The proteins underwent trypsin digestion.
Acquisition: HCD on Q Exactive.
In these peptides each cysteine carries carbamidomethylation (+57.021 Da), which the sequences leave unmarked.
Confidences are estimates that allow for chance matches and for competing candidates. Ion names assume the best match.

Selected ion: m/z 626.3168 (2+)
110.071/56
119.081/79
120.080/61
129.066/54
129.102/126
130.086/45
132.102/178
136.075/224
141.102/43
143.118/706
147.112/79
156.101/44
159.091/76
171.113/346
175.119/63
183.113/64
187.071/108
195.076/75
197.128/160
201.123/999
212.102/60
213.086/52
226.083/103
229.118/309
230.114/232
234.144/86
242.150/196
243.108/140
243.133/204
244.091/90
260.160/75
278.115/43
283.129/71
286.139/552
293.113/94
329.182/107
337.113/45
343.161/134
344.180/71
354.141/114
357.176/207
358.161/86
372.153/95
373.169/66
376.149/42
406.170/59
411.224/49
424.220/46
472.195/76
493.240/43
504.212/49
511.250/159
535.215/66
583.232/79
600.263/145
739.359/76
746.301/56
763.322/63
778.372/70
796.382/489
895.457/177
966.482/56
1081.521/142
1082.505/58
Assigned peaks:
147.112  y1
234.144  y2
424.220  y3
511.250  y4
739.359  y6
796.382  y7
895.457  y8
966.482  y9
1081.521  y10
171.113  b2
286.139  b3
357.176  b4
129.102  y1-H2O
130.086  y1-NH3
493.240  y4-H2O
778.372  y7-H2O
143.118  a2
329.182  a4
343.161  int(DAVG)
373.169  int(GLDS)
159.091  imm W
Candidates:
  GIDAVGLDSW(+3.99)SK (highly likely, 90%)
Modifications: oxidation to kynurenine on W10 | Molecular formula: C54H86N14O20 | Theoretical neutral mass: 1250.6143 Da | Precursor error: +3.8 ppm | Share of listed intensity explained: 43% | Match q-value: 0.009 | Neutral mass: 1250.619 Da